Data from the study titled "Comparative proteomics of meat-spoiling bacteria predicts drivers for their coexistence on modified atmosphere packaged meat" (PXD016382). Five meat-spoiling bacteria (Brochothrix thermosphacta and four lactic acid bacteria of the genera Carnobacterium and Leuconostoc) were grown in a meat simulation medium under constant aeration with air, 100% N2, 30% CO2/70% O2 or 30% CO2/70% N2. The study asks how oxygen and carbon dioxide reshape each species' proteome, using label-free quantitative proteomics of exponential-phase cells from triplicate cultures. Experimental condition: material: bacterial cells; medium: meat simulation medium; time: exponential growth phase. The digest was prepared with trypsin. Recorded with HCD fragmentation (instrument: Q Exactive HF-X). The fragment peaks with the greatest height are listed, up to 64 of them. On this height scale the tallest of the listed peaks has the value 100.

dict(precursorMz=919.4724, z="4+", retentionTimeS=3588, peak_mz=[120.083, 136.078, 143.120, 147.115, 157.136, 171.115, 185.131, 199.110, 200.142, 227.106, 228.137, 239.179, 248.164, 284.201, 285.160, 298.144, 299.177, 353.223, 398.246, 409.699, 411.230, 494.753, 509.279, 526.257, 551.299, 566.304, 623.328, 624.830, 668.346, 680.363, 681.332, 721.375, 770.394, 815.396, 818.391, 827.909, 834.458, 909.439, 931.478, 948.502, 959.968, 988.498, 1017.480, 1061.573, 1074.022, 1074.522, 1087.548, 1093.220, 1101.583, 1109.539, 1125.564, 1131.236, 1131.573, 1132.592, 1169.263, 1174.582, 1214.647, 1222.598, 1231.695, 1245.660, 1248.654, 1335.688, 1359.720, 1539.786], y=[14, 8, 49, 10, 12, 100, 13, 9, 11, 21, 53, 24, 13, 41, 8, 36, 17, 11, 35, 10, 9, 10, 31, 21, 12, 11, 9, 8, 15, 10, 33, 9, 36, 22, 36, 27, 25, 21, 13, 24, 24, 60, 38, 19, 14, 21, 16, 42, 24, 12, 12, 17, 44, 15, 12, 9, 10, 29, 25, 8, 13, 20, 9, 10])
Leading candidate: VAINPTLTHGNLPEALDTYDGFSFIGLHGDGGFTK (prob. 99%)
Chemical formula: C167H248N42O52 | Calculated monoisotopic mass: 3673.8053 Da | Precursor error: +15.0 ppm | Bonds covered: 21 of 34
Fragment matches: y1 at 147.115, y2 at 248.164, y5 at 509.279, y7 at 681.332, y8 at 818.391, y8 2+ at 409.699, y9 at 931.478, y10 at 988.498, y10 2+ at 494.753, y11 at 1101.583, y11 2+ at 551.299, y12 at 1248.654, y12 2+ at 624.830, y13 at 1335.688, y13 2+ at 668.346, y15 at 1539.786, y15 2+ at 770.394, y16 2+ at 827.909, y17 2+ at 909.439, y18 2+ at 959.968, y19 2+ at 1017.480, y20 2+ at 1074.022, y21 2+ at 1109.539, y23 2+ at 1222.598, y23 3+ at 815.396, y31 3+ at 1093.220, y32 3+ at 1131.236, b2 at 171.115, b3 at 284.201, b4 at 398.246, b12 at 1231.695, a2 at 143.120, internal-AI-CO at 157.136, internal-AI at 185.131, internal-PT at 199.110, internal-IN-CO at 200.142, internal-PE at 227.106, internal-IN at 228.137, internal-GNL at 285.160, internal-PEA at 298.144, internal-AIN at 299.177, internal-LPEA at 411.230, internal-PEALD at 526.257, imm. F at 120.083, imm. Y at 136.078, y20 2+ isotope at 1074.522, y32 3+ isotope at 1131.573